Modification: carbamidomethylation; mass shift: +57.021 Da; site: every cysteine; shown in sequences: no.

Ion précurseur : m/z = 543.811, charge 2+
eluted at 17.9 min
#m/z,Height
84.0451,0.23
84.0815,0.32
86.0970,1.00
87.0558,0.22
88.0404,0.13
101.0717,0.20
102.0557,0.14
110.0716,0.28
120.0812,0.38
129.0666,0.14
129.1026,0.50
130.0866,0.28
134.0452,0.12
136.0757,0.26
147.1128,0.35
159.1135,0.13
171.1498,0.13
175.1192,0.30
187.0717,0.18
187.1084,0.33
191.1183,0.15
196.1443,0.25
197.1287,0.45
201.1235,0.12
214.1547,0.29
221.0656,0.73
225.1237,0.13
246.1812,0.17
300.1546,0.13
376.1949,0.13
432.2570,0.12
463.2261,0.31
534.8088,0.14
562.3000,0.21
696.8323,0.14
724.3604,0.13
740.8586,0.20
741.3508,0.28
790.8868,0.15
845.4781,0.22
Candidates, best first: {"QINSVAEVVK": "90%"}
Modified residues: none | Molecular formula: C47H83N13O16 | Bonds covered: 3 of 9 | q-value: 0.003 | Residues the ladder does not order: Q1-I2, N3-V8
Identified fragments: 84.0451 (imm E-H2O); 84.0815 (imm K-NH3); 86.0970 (imm L/I); 87.0558 (imm N); 101.0717 (a1); 102.0557 (imm E); 129.1026 (y1-H2O); 130.0866 (y1-NH3); 147.1128 (y1); 214.1547 (a2); 225.1237 (b2-NH3); 246.1812 (y2); 300.1546 (int VAE); 534.8088 (p-H2O++); 724.3604 (b7-H2O); 845.4781 (y8)

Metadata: Species: Toxoplasma gondii RH. Enzymatic digestion was performed using trypsin. Fragmentation was carried out by HCD, with Q Exactive HF as the instrument.